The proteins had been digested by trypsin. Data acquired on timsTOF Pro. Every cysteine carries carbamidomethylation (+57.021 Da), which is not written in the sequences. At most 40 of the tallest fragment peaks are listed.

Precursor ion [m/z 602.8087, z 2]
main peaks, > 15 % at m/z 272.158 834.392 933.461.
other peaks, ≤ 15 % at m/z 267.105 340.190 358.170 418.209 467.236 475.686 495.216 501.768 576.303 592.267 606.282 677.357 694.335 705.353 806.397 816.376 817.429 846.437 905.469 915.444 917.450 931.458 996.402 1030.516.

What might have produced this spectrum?
DLEHPIEVPVG
Estimated probability: 99%

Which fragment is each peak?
{"internal EH": 267.105, "y3": 272.158, "b8(2+)": 467.236, "b4": 495.216, "b5": 592.267, "a6": 677.357, "b6": 705.353, "a7": 806.397, "b7-H2O": 816.376, "b7": 834.392, "a8": 905.469, "b8-H2O": 915.444, "b8": 933.461, "b9": 1030.516}

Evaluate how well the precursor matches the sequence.
The error is -8.9 ppm, given a calculated m/z of 602.8141.

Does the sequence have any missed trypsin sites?
The peptide contains none.

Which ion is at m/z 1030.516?
The signal at m/z 1030.516 is annotated b9: the first 9 residues (DLEHPIEVP), charge 1+.

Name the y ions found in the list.
y3.